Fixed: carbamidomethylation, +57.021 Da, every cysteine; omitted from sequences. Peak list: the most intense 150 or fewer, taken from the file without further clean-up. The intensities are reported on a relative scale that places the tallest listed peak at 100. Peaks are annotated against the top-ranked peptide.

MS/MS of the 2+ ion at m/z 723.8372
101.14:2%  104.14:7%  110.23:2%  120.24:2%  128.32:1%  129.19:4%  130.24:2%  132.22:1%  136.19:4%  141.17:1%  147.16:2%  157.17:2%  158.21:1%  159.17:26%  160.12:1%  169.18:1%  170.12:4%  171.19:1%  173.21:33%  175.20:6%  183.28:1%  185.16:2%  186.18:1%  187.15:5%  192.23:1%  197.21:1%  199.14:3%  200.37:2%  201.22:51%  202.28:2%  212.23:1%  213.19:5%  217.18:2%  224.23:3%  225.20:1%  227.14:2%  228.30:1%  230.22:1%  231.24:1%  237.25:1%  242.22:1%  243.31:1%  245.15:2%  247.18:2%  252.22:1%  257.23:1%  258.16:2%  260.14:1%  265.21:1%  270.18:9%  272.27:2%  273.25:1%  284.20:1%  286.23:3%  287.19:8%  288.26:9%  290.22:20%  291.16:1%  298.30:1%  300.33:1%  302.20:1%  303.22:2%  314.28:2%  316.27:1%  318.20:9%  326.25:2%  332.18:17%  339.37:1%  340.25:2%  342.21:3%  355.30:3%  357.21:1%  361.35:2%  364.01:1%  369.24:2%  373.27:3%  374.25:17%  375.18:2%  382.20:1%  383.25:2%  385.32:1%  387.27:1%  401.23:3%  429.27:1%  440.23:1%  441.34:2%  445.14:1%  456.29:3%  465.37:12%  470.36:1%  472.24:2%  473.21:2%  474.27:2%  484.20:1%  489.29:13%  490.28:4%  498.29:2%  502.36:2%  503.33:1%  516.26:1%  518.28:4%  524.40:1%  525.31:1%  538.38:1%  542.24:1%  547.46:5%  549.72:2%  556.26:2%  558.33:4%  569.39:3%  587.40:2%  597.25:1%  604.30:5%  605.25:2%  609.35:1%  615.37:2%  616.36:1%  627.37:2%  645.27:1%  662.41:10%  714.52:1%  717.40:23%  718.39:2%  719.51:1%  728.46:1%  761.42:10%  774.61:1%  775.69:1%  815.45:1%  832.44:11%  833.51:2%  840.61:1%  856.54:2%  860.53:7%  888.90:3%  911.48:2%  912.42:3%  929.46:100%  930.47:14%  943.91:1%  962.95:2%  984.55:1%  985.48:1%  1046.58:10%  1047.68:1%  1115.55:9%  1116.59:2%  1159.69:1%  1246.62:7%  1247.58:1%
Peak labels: 175.20 [y1 +R], 374.25 [y3 +AQ], 489.29 [y4 +D], 604.30 [y5 +D], 717.40 [y6 +L], 832.44 [y7 +D], 929.46 [y8 +P], 465.37 [y8²⁺], 1115.55 [y9 +W], 558.33 [y9²⁺], 1246.62 [y10 +M], 201.22 [b2 +TV], 332.18 [b3 +M], 518.28 [b4 +W], 615.37 [b5 +P], 286.23 [y2-NH3], 912.42 [y8-NH3], 314.28 [b3-H2O], 173.21 [a2], 104.14 [immonium M], 159.17 [immonium W], 375.18 [y3 M+1], 605.25 [y5 M+1], 718.39 [y6 M+1], 833.51 [y7 M+1], 930.47 [y8 M+1], 1116.59 [y9 M+1], 1247.58 [y10 M+1]
Assignment: TVMWPDLDDAQR
Confidence in the match: confident
Modified residues: none
Monoisotopic mass: 1445.6609 Da
Error: -0.7 ppm
Matched intensity: 57%
Bond coverage: 9 of 11
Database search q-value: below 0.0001
Observed mass: 1445.660 Da

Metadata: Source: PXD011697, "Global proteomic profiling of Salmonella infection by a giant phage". Organism: Salmonella phage SPN3US. Conditions of this sample: material: cells; medium: M9CA medium with glucose. For digestion, trypsin was used. Measurements were performed with Orbitrap Fusion Lumos as the instrument. Fragments were measured at unit resolution, so match them within 0.5 m/z.